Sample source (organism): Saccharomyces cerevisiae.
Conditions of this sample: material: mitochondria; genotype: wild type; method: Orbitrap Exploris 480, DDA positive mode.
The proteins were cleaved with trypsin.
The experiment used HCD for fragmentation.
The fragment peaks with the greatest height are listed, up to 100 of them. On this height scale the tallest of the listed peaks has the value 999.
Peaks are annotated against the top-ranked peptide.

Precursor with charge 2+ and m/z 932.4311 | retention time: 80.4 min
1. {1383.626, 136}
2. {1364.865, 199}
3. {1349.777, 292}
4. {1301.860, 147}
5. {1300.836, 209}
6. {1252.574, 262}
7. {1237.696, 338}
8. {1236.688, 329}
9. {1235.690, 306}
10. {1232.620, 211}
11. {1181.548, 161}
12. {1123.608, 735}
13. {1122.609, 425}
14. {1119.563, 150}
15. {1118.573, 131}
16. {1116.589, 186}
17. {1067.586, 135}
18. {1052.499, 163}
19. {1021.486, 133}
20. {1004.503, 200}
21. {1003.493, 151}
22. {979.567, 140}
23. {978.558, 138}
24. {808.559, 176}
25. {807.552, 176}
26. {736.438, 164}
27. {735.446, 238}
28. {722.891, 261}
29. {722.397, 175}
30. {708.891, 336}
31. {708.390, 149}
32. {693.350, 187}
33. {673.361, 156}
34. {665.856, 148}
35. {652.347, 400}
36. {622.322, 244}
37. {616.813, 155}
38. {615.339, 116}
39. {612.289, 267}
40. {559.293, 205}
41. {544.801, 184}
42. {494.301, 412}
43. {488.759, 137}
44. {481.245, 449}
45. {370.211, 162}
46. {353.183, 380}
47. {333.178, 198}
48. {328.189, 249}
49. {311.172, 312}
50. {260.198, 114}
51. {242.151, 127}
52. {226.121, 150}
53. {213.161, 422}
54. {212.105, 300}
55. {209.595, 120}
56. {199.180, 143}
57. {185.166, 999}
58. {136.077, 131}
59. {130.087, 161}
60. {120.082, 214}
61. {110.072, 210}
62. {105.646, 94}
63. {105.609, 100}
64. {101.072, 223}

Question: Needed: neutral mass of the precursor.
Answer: 1862.848 Da. Working: subtract the proton mass 1.00728 from the m/z, then multiply by 2.

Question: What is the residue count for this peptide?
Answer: A total of 17 residues.

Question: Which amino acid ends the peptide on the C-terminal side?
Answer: Lysine, written K.

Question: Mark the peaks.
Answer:
  333.178 y3
  622.322 y6
  693.350 y7
  1052.499 y10
  1181.548 y11
  1252.574 y12
  1383.626 y13
  353.183 b3
  481.245 b4
  612.289 b5
  130.087 y1-17
  101.072 Imm-Q
  120.082 Imm-F

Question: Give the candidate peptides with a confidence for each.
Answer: [Gln->pyro-Glu]-QLQQMAETEEAFAAGEK
Certainty: 99%
Runners-up: none close
Another precursor seems to contribute: VIDPQHSDKPNVLILGSGWGAISFLK [z=3] - b2 213.161, y2 260.198, b3 328.189, y4 494.301, y7 735.446, y12 1235.690